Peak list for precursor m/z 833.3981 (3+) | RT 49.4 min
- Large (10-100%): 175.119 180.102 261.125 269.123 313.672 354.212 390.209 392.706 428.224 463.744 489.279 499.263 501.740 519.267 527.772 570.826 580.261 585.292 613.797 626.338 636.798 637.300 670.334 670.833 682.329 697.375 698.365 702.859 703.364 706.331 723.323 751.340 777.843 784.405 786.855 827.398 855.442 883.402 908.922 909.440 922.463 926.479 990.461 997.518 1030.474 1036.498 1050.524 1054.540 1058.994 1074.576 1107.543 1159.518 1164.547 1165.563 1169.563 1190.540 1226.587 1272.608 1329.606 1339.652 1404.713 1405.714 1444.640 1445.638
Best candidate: GGPGLHYGGSFELGN[+0.9840]GAAASAHVSQR - almost certain, 99%
Modified residues: deamidation on N15 | Formula: C107H160N34O36 | Calculated mass: 2497.1734 Da | Precursor error: -0.4 ppm | Share of listed intensity explained: 76% | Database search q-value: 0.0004 | Protein: TonB-dependent receptor (Pden_1368, A1B1S5) | Location: 157-182 | Neutral mass: 2497.172 Da
Peak identities: y1 175.119; b4 269.123; y5 2+ 313.672; y3 390.209; y7 2+ 392.706; y8 2+ 428.224; y9 2+ 463.744; y4 489.279; y10 2+ 499.263; b6 519.267; y11 2+ 527.772; b12 2+ 580.261; y12 2+ 585.292; y13 2+ 613.797; y5 626.338; b13 2+ 636.798; b13 2+ isotope 637.300; y14 2+ 670.334; y14 2+ isotope 670.833; b7 682.329; y6 697.375; b16 2+ 751.340; b17-H2O 2+ 777.843; y7 784.405; b17 2+ 786.855; precursor-H2O 3+ 827.398; y8 855.442; b10 883.402; y19 2+ 908.922; y9 926.479; y20 2+ 990.461; y10 997.518; b11 1030.474; y11 1054.540; y21 2+ 1058.994; b12 1159.518; y12 1169.563; y13 1226.587; b13 1272.608; b14 1329.606; b15 1444.640; b15 isotope 1445.638

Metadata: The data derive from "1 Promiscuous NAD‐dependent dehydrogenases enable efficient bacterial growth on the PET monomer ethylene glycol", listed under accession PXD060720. Sample origin: Paracoccus denitrificans SD1. Recorded for this sample: material: cells. For digestion, trypsin was used. Tandem mass spectra were obtained on Orbitrap Exploris 480 by means of HCD fragmentation.